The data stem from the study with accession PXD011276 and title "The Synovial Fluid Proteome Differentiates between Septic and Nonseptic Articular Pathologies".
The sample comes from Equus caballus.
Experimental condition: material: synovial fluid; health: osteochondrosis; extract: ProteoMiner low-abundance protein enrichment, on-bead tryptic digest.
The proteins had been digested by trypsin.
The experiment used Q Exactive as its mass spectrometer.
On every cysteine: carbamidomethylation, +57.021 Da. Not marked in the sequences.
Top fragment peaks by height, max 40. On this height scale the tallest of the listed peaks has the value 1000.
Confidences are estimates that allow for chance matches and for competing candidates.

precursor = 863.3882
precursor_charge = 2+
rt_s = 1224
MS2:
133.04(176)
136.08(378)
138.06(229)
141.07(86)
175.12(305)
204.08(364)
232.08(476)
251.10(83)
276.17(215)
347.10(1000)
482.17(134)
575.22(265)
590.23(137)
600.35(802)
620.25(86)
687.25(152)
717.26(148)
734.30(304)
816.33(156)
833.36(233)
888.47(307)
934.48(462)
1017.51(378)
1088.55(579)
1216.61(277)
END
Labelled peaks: 133.04 -> a1+, 136.08 -> imm Y, 175.12 -> y1+, 204.08 -> a2+, 232.08 -> b2+, 276.17 -> y2+, 347.10 -> b3+, 600.35 -> y5+, 888.47 -> y7+, 1017.51 -> y8+, 1088.55 -> y9+, 1216.61 -> y10+
What it could be:
* CADYQAECKPQVTR [0.99]
Molecular formula: C70H112N22O25S2 | Theoretical neutral mass: 1724.7610 Da | Error: +0.5 ppm | Intensity explained: 68% | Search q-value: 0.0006 | Source protein: Vitronectin (VTN, F6V881) | Species: Equus caballus | Measured neutral mass: 1724.762 Da | Cleavage: one end was not made by the enzyme